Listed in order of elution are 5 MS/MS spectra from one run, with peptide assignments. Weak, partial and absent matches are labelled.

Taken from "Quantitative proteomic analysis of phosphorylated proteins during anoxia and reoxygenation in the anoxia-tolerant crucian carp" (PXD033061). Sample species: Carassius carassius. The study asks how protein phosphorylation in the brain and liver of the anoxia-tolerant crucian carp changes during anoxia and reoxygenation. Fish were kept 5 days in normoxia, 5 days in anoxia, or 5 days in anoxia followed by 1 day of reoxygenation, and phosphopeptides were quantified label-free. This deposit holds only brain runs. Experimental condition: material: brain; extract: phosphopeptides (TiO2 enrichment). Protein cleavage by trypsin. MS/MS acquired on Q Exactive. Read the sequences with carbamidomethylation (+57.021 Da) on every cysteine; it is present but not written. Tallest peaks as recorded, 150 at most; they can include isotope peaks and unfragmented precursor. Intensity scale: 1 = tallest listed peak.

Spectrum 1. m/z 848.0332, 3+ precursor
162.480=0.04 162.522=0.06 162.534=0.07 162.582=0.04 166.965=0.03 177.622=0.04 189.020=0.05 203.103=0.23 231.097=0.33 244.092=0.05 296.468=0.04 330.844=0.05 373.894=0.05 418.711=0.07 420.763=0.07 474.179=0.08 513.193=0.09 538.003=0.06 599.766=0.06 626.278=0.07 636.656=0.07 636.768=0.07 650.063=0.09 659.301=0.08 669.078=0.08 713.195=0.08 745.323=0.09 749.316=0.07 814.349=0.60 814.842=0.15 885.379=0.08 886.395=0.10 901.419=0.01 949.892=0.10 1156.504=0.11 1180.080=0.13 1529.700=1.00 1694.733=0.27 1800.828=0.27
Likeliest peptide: TEAGDGIEAAPATEGDATKS(ph)DGEAAK, probability 50%
Peaks accounted for: 1529.700 = y16-H3PO4; 814.349 = y16²⁺; 231.097 = b2; 1800.828 = y19-H3PO4; 203.103 = a2; 1156.504 = y24²⁺; 949.892 = y19²⁺; 513.193 = b6-H2O; 885.379 = y8; 474.179 = b5; 659.301 = y7-H3PO4; 626.278 = b7-H2O; 244.092 = internal AGD

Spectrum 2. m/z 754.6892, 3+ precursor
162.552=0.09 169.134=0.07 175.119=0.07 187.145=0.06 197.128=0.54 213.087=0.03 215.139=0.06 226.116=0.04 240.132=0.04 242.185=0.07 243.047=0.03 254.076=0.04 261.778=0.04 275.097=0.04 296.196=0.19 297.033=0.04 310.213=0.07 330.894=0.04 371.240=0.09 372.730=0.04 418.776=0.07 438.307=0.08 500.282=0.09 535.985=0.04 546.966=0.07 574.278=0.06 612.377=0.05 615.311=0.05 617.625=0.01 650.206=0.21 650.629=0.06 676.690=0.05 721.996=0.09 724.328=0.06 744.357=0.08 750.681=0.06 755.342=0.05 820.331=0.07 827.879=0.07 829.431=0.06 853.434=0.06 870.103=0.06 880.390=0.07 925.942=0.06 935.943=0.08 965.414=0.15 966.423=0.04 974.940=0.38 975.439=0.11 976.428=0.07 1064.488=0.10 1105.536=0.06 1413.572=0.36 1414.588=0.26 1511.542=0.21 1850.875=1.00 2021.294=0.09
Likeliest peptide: ITVPVIKPADS(ph)DSDEDEPVR, probability 50%; ITVPVIKPADSDS(ph)DEDEPVR, probability 50%
Peaks accounted for (top candidate): 1850.875 = y17-H3PO4; 197.128 = b2-H2O; 974.940 = y17²⁺; 1413.572 = y13-H3PO4; 1511.542 = y13; 296.196 = b3-H2O; 975.439 = y17²⁺+i; 500.282 = y4; 371.240 = y3; 438.307 = internal PVIK; 744.357 = y6; 242.185 = internal IK; 820.331 = y14²⁺; 310.213 = internal PVI; 827.879 = y15-H3PO4²⁺; 175.119 = y1; 187.145 = a2; 215.139 = b2; 925.942 = y17-H3PO4²⁺; 615.311 = y5

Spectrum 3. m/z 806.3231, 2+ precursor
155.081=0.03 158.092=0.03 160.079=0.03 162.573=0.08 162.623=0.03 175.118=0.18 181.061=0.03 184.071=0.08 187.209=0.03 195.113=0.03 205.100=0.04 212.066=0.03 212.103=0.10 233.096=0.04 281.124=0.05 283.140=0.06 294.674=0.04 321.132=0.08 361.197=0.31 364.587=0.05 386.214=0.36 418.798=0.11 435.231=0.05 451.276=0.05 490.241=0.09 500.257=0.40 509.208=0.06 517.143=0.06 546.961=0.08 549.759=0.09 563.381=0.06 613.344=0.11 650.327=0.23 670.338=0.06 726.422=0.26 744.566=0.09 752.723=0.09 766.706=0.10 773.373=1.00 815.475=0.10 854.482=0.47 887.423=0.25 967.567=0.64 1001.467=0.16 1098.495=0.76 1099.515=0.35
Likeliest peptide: MTS(ph)NPNNPWEWR, probability 95%
Peaks accounted for: 773.373 = y5; 1098.495 = y8; 361.197 = y2; 887.423 = y6; 175.118 = y1; 1001.467 = y7; 490.241 = y3; 549.759 = y8²⁺; 233.096 = b2; 205.100 = a2; 158.092 = y1-NH3
Likely co-fragmented peptide: NNDDSVIQLLNPNR (2+), giving 386.214 = y3; 500.257 = y4; 613.344 = y5; 726.422 = y6; 854.482 = y7; 967.567 = y8

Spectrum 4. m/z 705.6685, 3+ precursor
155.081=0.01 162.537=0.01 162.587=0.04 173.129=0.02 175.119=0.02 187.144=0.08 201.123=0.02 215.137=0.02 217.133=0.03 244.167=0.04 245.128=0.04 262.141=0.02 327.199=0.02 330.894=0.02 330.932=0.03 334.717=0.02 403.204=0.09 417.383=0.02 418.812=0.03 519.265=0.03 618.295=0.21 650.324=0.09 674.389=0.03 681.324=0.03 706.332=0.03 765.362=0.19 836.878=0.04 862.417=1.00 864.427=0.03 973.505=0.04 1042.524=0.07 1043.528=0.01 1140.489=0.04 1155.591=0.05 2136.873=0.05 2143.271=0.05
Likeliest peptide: VKEFGIS(ph)PSDIPFSQGGGGR, probability 80%; VKEFGISPS(ph)DIPFSQGGGGR, probability 10%
Peaks accounted for (top candidate): 862.417 = y9; 618.295 = y7; 765.362 = y8; 403.204 = y5; 1042.524 = b10-H3PO4; 1140.489 = b10; 245.128 = internal PF; 217.133 = internal PF-CO; 674.389 = b6; 175.119 = y1; 1043.528 = b10-H3PO4+i

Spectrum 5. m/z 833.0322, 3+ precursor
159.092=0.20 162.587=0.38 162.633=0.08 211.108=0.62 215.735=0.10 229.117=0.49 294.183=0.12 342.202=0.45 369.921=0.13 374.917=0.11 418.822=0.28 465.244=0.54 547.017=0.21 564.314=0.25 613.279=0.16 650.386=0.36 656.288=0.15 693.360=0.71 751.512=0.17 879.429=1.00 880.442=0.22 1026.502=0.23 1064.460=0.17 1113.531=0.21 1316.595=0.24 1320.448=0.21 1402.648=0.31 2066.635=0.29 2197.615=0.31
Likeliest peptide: (ac)-SVLSDS(ph)LGDVSSDSFWEVGNFK, probability 70%; (ac)-SVLSDSLGDVS(ph)SDSFWEVGNFK, probability 10%; (ac)-SVLS(ph)DSLGDVSSDSFWEVGNFK, probability 10%; (ac)-SVLSDSLGDVSS(ph)DSFWEVGNFK, probability 5%
Peaks accounted for (top candidate): 879.429 = y7; 693.360 = y6; 211.108 = b2-H2O; 465.244 = y4; 229.117 = b2; 342.202 = b3; 564.314 = y5; 1026.502 = y8; 1113.531 = y9; 159.092 = immonium W; 613.279 = b6-H3PO4; 294.183 = y2